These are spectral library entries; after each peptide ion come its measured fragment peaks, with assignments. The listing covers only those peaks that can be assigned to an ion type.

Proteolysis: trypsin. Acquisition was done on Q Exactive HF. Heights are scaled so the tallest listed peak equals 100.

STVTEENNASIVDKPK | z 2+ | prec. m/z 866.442
129.103   81 y1-H2O, 161.093   27 a2, 171.077   34 b2-H2O, 173.129   28 int(TV-CO), 189.088   52 b2, 201.123   28 int(TV),
203.103   19 int(TE-CO), 226.156   34 y2-H2O, 231.098   34 int(TE), 244.130   27 int(DK), 244.166   100 y2, 270.144   67 b3-H2O,
300.131   16 int(NNA), 371.192   33 b4-H2O, 372.261   51 y3, 389.205   17 b4, 487.293   20 y4, 586.352   33 y5,
699.439   19 y6, 786.474   31 y7
Assignment confidence: 0.99

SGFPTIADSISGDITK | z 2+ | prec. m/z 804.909
120.081   100 F immonium, 129.102   12 y1-H2O, 147.113   10 y1, 171.113   30 int(PT-CO), 181.097   41 int(PT-H2O), 199.108   35 int(PT),
201.124   11 int(SI), 248.161   16 y2, 260.088   9 int(SGD), 294.181   10 int(PTI-H2O), 312.191   10 int(PTI), 361.243   11 y3,
387.188   8 int(IADS), 472.218   6 b5-H2O, 533.289   12 y5, 620.331   25 y6, 733.416   7 y7, 820.438   16 y8,
935.466   18 y9, 1006.506   33 y10, 1119.582   11 y11, 1220.645   10 y12
Assignment confidence: 0.99

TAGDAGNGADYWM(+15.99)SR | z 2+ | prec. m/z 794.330
136.076   21 Y immonium, 145.097   100 a2, 155.082   34 b2-H2O, 173.092   68 b2, 175.119   39 y1, 212.104   25 b3-H2O,
230.114   26 b3, 244.093   47 int(AGD), 262.152   34 y2, 327.131   25 b4-H2O, 345.141   31 b4, 398.172   11 b5-H2O,
409.183   27 y3, 531.271   24 y4-CH4SO, 595.267   18 y4, 694.331   71 y5-CH4SO, 758.326   35 y5, 809.358   44 y6-CH4SO,
873.349   21 y6, 880.394   24 y7-CH4SO, 937.414   57 y8-CH4SO, 944.400   13 y7, 1001.402   19 y8, 1051.453   24 y9-CH4SO,
1172.490   11 y10
Assignment confidence: 0.99

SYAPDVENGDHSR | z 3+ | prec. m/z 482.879
136.075   42 Y immonium, 158.092   6 y1-NH3, 175.118   29 y1, 223.107   100 a2, 251.102   21 b2, 284.125   8 int(APD),
312.157   6 int(PDV), 334.151   7 y6-H2O^2, 399.210   22 y3, 571.255   7 y5, 685.301   18 y6, 814.344   14 y7,
913.408   8 y8, 1028.434   8 y9
Assignment confidence: 0.99